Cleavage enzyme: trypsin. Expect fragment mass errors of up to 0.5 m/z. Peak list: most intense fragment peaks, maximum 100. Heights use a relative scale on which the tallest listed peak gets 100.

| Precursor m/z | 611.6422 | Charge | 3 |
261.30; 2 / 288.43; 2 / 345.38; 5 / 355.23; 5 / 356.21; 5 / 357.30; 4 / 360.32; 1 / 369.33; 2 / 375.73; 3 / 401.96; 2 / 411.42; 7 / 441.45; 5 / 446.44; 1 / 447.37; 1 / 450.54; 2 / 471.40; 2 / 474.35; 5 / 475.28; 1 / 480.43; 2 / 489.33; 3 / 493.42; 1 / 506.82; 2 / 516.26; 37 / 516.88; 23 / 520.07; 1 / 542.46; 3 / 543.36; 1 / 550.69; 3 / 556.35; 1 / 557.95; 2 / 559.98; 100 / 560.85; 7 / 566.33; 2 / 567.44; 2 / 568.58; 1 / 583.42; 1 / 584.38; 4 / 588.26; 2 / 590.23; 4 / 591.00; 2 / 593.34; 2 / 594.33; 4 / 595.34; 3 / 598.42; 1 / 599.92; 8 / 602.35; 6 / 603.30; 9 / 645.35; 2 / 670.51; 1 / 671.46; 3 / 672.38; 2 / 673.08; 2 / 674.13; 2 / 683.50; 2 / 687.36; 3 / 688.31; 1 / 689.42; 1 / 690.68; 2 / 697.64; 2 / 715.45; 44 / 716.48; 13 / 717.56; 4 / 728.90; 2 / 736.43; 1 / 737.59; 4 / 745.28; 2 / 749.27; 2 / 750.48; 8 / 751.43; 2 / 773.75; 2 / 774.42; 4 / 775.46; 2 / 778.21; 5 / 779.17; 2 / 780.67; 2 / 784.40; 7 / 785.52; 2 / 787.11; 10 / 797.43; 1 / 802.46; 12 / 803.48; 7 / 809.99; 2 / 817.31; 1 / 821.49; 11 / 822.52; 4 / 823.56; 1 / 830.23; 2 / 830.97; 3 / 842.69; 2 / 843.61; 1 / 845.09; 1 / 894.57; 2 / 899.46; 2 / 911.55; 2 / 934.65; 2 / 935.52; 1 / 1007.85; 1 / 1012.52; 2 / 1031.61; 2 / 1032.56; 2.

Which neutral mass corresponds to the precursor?
Multiplying (m/z − 1.00728) by 3 gives a neutral mass of 1831.905 Da.

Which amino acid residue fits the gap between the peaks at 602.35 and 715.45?
The gap equals 113.10 and corresponds to leucine or isoleucine (L/I), which has a residue mass of 113.08.

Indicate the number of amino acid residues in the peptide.
It contains 16 residues.

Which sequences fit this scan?
- MEVELLSPIAM(ox)EEGLR - 99%

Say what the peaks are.
261.30  b_2+
345.38  y_3+
474.35  y_4+
475.28  y_4+ iso1
489.33  b_4+
516.26  y_9++
542.46  b_10++
559.98  y_10++
584.38  b_5-H2O+
602.35  b_5+
603.30  y_5+
715.45  b_6+
716.48  b_6+ iso1
737.59  y_13++
750.48  y_6+
751.43  y_6+ iso1
787.11  y_14++
802.46  b_7+
821.49  y_7+
822.52  y_7+ iso1
1012.52  b_9+
1031.61  y_9+